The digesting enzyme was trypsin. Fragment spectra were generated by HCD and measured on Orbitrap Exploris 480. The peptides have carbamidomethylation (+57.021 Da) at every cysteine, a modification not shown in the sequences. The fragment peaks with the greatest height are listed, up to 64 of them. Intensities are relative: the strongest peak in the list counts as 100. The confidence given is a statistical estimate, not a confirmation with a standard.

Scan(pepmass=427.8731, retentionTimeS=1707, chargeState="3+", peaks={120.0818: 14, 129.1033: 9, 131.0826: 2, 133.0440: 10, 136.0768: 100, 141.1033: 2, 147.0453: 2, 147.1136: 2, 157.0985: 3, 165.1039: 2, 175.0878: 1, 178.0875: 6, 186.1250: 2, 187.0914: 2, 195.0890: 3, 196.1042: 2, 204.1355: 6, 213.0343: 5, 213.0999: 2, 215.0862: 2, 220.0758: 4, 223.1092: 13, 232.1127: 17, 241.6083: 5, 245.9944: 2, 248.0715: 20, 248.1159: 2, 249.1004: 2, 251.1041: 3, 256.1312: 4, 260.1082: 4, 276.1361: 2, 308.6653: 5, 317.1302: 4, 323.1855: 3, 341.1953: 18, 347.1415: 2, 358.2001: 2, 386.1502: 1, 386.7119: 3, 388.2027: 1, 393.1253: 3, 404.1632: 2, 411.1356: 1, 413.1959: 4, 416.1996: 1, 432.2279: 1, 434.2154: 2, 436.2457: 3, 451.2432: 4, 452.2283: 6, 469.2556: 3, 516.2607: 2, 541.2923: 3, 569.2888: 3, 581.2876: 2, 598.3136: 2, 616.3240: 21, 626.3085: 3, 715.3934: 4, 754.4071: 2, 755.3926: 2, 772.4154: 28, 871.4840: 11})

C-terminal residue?
Lysine, i.e. K.

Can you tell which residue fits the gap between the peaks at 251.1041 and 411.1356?
The distance between the peaks is 160.0315, which fits the residue mass of cysteine (C) with carbamidomethylation, 160.0306.

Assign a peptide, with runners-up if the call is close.
YSCVGVFQHGK (high)

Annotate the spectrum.
* 120.0818 = immonium F
* 129.1033 = y1-18
* 133.0440 = immonium C(cam)
* 136.0768 = immonium Y
* 147.1136 = y1
* 157.0985 = internal VG
* 186.1250 = y2-18
* 195.0890 = internal HG
* 204.1355 = y2
* 220.0758 = internal SC-28
* 223.1092 = a2
* 232.1127 = internal CV-28
* 248.0715 = internal SC
* 251.1041 = b2
* 260.1082 = internal CV
* 276.1361 = internal FQ
* 308.6653 = y5(2+)
* 317.1302 = internal CVG
* 323.1855 = y3-18
* 341.1953 = y3
* 347.1415 = internal SCV
* 358.2001 = y6(2+)
* 386.7119 = y7(2+)
* 393.1253 = b3-18
* 404.1632 = internal SCVG
* 411.1356 = b3
* 413.1959 = internal FQH
* 416.1996 = internal CVGV
* 432.2279 = internal GVFQ
* 436.2457 = y8(2+)
* 451.2432 = y4-18
* 452.2283 = y4-17
* 469.2556 = y4
* 516.2607 = y9(2+)
* 616.3240 = y5
* 715.3934 = y6
* 755.3926 = y7-17
* 772.4154 = y7
* 871.4840 = y8

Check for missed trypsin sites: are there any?
Zero.

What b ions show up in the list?
b2 and b3.